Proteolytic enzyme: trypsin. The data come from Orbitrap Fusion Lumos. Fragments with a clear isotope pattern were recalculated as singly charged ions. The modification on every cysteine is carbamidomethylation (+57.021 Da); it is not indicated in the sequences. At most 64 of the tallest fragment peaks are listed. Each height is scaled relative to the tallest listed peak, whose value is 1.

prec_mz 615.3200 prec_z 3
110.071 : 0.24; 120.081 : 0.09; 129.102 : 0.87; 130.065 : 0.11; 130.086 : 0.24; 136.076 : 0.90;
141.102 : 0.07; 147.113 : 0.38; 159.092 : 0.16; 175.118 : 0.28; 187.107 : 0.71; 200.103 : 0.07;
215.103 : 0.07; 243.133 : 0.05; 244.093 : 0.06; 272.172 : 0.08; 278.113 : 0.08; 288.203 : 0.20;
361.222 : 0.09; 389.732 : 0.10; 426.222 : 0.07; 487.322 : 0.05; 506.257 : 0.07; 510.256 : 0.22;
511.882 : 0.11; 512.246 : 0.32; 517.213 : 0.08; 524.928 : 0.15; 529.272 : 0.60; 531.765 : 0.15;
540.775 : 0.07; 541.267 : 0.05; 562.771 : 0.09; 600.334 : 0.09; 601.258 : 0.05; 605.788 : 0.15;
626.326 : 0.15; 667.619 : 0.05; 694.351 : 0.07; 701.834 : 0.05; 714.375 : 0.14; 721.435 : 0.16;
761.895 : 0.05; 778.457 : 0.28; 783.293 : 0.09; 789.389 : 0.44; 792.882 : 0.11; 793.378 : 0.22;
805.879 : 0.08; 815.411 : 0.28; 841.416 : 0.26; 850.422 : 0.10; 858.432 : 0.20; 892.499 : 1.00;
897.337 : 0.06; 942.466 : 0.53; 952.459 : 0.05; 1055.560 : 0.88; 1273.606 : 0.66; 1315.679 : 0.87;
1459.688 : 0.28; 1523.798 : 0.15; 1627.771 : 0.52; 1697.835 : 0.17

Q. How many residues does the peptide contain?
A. Peptide length = 16 residues.

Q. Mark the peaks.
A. y1 147.113, y4 487.322, y6 721.435, y6^2 361.222, y7 778.457, y7^2 389.732, y8 892.499, y9 1055.560, y11 1315.679, y13^3 506.257, y15^2 858.432, b5 529.272, b6 626.326, b7 789.389, b8 952.459, b14^2 792.882, b15 1697.835, y1-18 129.102, y1-17 130.086, y14-17 1627.771, b5-17 512.246, AQ internal 200.103, YN internal 278.113, imm(H) 110.071, imm(Y) 136.076

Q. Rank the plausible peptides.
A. KAQSNPYYNGPHLNLK, confident